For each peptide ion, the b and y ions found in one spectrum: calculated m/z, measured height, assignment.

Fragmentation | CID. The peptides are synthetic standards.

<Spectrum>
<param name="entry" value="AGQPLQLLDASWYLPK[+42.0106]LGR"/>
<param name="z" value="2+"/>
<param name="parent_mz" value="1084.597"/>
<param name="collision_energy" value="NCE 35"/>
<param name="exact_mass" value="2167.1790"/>
<mz_array>345.224 467.261 515.330 595.320 612.383 708.404 725.467 821.488 888.530 936.515 956.538 1007.552 1020.568 1074.609 1094.584 1161.641 1232.679 1280.663 1347.706 1443.727 1460.790 1556.811 1573.874 1701.932 1823.969 1937.053</mz_array>
<intensity_array>0.020 0.020 0.020 0.050 1.000 0.080 0.340 0.090 0.300 0.080 0.180 0.120 0.040 0.180 0.020 0.220 0.140 0.060 0.240 0.150 0.150 0.350 0.070 0.030 0.020 0.040</intensity_array>
<label>"y3" "b5" "y4" "b6" "y5" "b7" "y6" "b8" "y7" "b9" "y16²⁺" "b10" "y17²⁺" "y8" "b11" "y9" "y10" "b12" "y11" "b13" "y12" "b14" "y13" "y14" "b16" "b17"</label>
</Spectrum>

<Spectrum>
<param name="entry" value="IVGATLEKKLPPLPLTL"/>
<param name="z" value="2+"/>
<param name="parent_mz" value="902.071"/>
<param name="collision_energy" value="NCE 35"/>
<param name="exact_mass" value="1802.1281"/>
<mz_array>442.266 443.286 527.337 555.350 556.370 653.423 680.932 684.393 729.458 731.966 750.476 767.484 786.000 795.995 812.488 836.524 845.529 863.560 940.583 991.655 1053.667 1119.750 1150.719 1247.772 1248.793 1360.856 1361.877 1462.924 1590.983</mz_array>
<intensity_array>0.020 0.130 0.010 0.020 0.010 0.030 0.050 0.050 0.030 0.070 1.000 0.020 0.130 0.150 0.040 0.170 0.080 0.090 0.130 0.150 0.830 0.190 0.040 0.010 0.110 0.300 0.190 0.040 0.020</intensity_array>
<label>"b5" "y4" "b10²⁺" "b6" "y5" "y6" "b13²⁺" "b7" "b14²⁺" "y13²⁺" "y7" "y14²⁺" "b15²⁺" "y15²⁺" "b8" "b16²⁺" "y16²⁺" "y8" "b9" "y9" "b10" "y10" "b11" "b12" "y11" "b13" "y12" "y13" "y15"</label>
</Spectrum>

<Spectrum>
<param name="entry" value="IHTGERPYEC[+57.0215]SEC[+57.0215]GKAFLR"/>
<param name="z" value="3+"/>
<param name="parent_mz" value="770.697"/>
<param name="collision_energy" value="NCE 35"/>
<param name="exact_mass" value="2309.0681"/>
<mz_array>251.150 352.198 409.219 426.231 435.271 506.309 534.269 538.262 542.265 614.284 622.280 634.404 665.796 678.805 691.425 694.363 730.317 760.337 808.863 810.333 838.843 851.456 886.914 902.891 938.409 951.435 980.498 1030.470 1067.530 1068.485 1083.522 1098.999 1227.561</mz_array>
<intensity_array>0.080 0.020 0.010 0.020 0.010 0.040 0.020 0.010 0.020 0.060 0.020 0.020 0.020 0.030 0.050 0.020 0.050 0.020 0.030 0.020 0.010 0.060 0.070 0.030 0.020 0.020 0.310 1.000 0.020 0.050 0.020 0.020 0.010</intensity_array>
<label>"b2" "b3" "b4" "y7²⁺" "y3" "y4" "y9²⁺" "b5" "b9²⁺" "y10²⁺" "b10²⁺" "y5" "b11²⁺" "y11²⁺" "y6" "b6" "b12²⁺" "y12²⁺" "y13²⁺" "b13²⁺" "b14²⁺" "y7" "y14²⁺" "b15²⁺" "b16²⁺" "y15²⁺" "y8" "y17²⁺" "y9" "b18²⁺" "b9" "y18²⁺" "y10"</label>
</Spectrum>

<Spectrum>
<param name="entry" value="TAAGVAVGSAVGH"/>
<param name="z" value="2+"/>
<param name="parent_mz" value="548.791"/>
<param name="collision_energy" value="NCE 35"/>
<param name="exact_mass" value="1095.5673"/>
<mz_array>173.092 213.098 244.129 264.132 301.151 312.167 313.666 383.204 398.719 400.219 427.230 462.749 470.236 471.256 498.267 527.257 570.325 626.326 627.346 697.363 714.378 785.415 796.431 853.453 884.484 924.490 941.505</mz_array>
<intensity_array>0.030 0.060 0.040 0.010 0.050 0.080 0.020 0.160 0.050 0.390 0.020 0.240 0.220 0.230 0.040 0.890 0.280 0.410 0.220 1.000 0.090 0.050 0.070 0.150 0.070 0.150 0.040</intensity_array>
<label>"b2" "y2" "b3" "y6²⁺" "b4" "y3" "y7²⁺" "y4" "y9²⁺" "b5" "y10²⁺" "y11²⁺" "y5" "b6" "y12²⁺" "y6" "b7" "y7" "b8" "y8" "b9" "b10" "y9" "y10" "b11" "y11" "b12"</label>
</Spectrum>

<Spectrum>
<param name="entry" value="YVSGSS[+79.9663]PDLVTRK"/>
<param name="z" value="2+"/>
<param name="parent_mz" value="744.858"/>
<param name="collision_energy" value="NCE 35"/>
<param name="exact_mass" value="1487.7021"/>
<mz_array>263.139 303.214 350.171 366.224 404.262 407.193 414.751 494.225 498.250 503.330 541.766 570.276 613.792 616.414 661.223 663.327 671.806 758.276 828.494 873.303 986.387 995.492 1082.524 1085.455 1139.546 1226.578 1342.604</mz_array>
<intensity_array>0.080 0.040 0.040 0.030 0.160 0.040 0.100 0.050 0.040 0.210 0.100 0.090 0.590 1.000 0.050 0.060 0.080 0.040 0.710 0.170 0.020 0.070 0.030 0.070 0.030 0.090 0.050</intensity_array>
<label>"b2" "y2" "b3" "y6²⁺" "y3" "b4" "y7²⁺" "b5" "y8²⁺" "y4" "y9²⁺" "y10²⁺" "y11²⁺" "y5" "b6" "y12²⁺" "b12²⁺" "b7" "y7" "b8" "b9" "y8" "y9" "b10" "y10" "y11" "b12"</label>
</Spectrum>

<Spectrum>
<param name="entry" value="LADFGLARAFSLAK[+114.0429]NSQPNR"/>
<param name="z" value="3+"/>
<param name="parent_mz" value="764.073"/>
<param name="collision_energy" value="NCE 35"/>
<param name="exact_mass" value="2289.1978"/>
<mz_array>257.640 289.162 300.155 301.156 358.178 386.215 422.737 447.224 458.256 479.247 504.245 514.273 514.765 531.790 571.307 575.306 601.305 614.823 617.329 631.848 667.367 688.357 688.366 715.348 723.876 788.436 801.927 837.445 844.468 845.457 888.973 893.987 915.505 922.498 953.003 957.486 996.032 1001.529 1028.523 1053.546 1058.550 1062.573 1089.064 1141.607 1149.605 1228.639 1262.689 1333.726</mz_array>
<intensity_array>0.024 0.047 0.153 0.035 0.047 0.976 0.035 0.047 0.082 0.235 0.518 0.353 0.223 0.047 0.129 0.106 0.518 0.165 0.200 0.094 0.165 0.094 0.176 0.976 0.212 0.188 0.341 0.482 0.200 0.235 0.176 0.223 0.223 0.635 0.741 0.400 0.412 0.059 0.294 1.000 0.247 0.412 0.165 0.035 0.282 0.071 0.318 0.306</intensity_array>
<label>"y4²⁺" "y2" "b3" "y5²⁺" "y6²⁺" "y3" "b8²⁺" "b4" "b9²⁺" "y7²⁺" "b5" "y4" "y8²⁺" "b10²⁺" "y9²⁺" "b11²⁺" "y5" "y10²⁺" "b6" "b12²⁺" "b13²⁺" "y11²⁺" "b7" "y6" "y12²⁺" "b14²⁺" "y13²⁺" "y14²⁺" "b8" "b15²⁺" "b16²⁺" "y15²⁺" "b9" "y16²⁺" "b17²⁺" "y7" "y17²⁺" "b18²⁺" "y8" "y18²⁺" "b19²⁺" "b10" "y19²⁺" "y9" "b11" "y10" "b12" "b13"</label>
</Spectrum>

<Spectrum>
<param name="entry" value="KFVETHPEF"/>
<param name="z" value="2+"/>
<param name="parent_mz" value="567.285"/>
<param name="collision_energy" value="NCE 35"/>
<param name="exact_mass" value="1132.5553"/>
<mz_array>276.171 295.129 371.698 375.239 392.182 420.224 484.745 504.282 529.241 605.329 630.288 742.388 759.331 839.441 858.399 968.484 1005.468</mz_array>
<intensity_array>0.060 0.020 0.010 0.040 0.750 0.010 0.870 0.070 0.040 0.030 0.140 1.000 0.130 0.020 0.340 0.010 0.540</intensity_array>
<label>"b2" "y2" "b6²⁺" "b3" "y3" "b7²⁺" "b8²⁺" "b4" "y4" "b5" "y5" "b6" "y6" "b7" "y7" "b8" "y8"</label>
</Spectrum>

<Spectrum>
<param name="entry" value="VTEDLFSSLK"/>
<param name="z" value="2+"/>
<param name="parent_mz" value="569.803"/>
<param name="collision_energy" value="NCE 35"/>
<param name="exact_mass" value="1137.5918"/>
<mz_array>201.123 260.197 330.166 347.229 434.261 445.193 469.745 520.269 558.277 581.329 694.413 705.345 792.377 809.440 938.483 992.494 1039.531</mz_array>
<intensity_array>0.150 0.010 0.020 0.080 0.240 0.060 0.030 0.150 0.080 0.320 0.120 0.090 0.030 0.320 1.000 0.020 0.200</intensity_array>
<label>"b2" "y2" "b3" "y3" "y4" "b4" "y8²⁺" "y9²⁺" "b5" "y5" "y6" "b6" "b7" "y7" "y8" "b9" "y9"</label>
</Spectrum>

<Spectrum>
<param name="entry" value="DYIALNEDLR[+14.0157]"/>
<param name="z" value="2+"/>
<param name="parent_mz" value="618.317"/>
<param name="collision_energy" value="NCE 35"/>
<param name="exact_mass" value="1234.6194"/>
<mz_array>189.135 279.098 302.219 387.211 392.182 417.246 463.219 479.272 546.288 560.803 576.303 660.331 690.346 773.415 819.388 844.452 934.415 957.536 1047.499</mz_array>
<intensity_array>0.050 0.320 0.110 0.010 0.360 0.110 0.340 0.370 0.180 0.020 0.400 0.720 0.060 0.550 0.070 1.000 0.080 0.180 0.080</intensity_array>
<label>"y1" "b2" "y2" "y6²⁺" "b3" "y3" "b4" "y8²⁺" "y4" "y9²⁺" "b5" "y5" "b6" "y6" "b7" "y7" "b8" "y8" "b9"</label>
</Spectrum>

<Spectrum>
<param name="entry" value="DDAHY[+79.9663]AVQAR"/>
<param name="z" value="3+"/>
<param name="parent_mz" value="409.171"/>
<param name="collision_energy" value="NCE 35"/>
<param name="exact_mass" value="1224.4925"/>
<mz_array>175.119 187.611 231.061 237.145 246.156 302.098 341.597 374.215 377.116 394.179 426.650 439.157 462.708 473.283 490.679 498.227 526.198 544.320 555.740 753.224 852.292</mz_array>
<intensity_array>0.110 0.050 0.180 0.050 0.260 0.020 0.040 0.550 0.330 0.100 0.250 0.020 0.040 0.130 0.170 1.000 0.070 0.040 0.050 0.180 0.030</intensity_array>
<label>"y1" "y3²⁺" "b2" "y4²⁺" "y2" "b3" "b5²⁺" "y3" "b6²⁺" "y6²⁺" "b7²⁺" "b4" "y7²⁺" "y4" "b8²⁺" "y8²⁺" "b9²⁺" "y5" "y9²⁺" "b6" "b7"</label>
</Spectrum>